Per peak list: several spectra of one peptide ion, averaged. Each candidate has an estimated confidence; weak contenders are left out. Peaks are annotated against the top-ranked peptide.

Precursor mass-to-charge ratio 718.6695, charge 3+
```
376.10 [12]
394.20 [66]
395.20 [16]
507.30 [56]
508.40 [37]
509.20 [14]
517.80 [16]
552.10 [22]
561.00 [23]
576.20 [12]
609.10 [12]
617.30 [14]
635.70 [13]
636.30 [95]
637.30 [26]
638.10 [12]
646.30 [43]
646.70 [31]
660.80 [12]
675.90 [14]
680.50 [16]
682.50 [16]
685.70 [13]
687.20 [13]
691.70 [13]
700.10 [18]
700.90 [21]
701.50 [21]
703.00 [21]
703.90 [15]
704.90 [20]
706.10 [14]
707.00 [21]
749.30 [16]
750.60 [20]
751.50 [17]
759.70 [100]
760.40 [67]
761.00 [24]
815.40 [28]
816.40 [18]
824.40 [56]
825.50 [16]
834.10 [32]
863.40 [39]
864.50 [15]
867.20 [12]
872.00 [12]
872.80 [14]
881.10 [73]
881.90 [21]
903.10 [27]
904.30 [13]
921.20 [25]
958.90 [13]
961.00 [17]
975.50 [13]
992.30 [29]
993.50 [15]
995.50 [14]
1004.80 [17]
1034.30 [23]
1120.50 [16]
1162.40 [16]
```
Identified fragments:
  376.10 b3
  394.20 y3
  395.20 y3 13C
  507.30 y4
  517.80 b9^2+
  561.00 y9^2+
  576.20 b5
  617.30 y10^2+
  636.30 y5
  637.30 y5 13C
  646.30 b11^2+
  660.80 y11^2+
  687.20 b6-H2O
  749.30 y6
  759.70 b13^2+
  824.40 b14^2+
  834.10 b7
  863.40 y7
  864.50 y7 13C
  872.00 b15-H2O^2+
  881.10 b15^2+
  921.20 b8
  961.00 b16^2+
  992.30 y8
  1034.30 b9
  1120.50 y9
  1162.40 b10
Call: M(+15.99)IDLSEESLQENIEIC(+57.02)SK
Reliability: very strong, 99%
Runners-up: none
Mods: oxidation on M1 and carbamidomethylation on C16; Chemical formula: C88H148N22O36S2; Share of listed intensity explained: 55%; Bonds covered: 12 of 17; Source protein: Fructose-bisphosphate aldolase class 2 (fbaA, P0AB71); Position in protein: 143-160

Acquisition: Biological source: Escherichia coli. The fragmentation method was CID. Fragment tolerance: 0.5 m/z.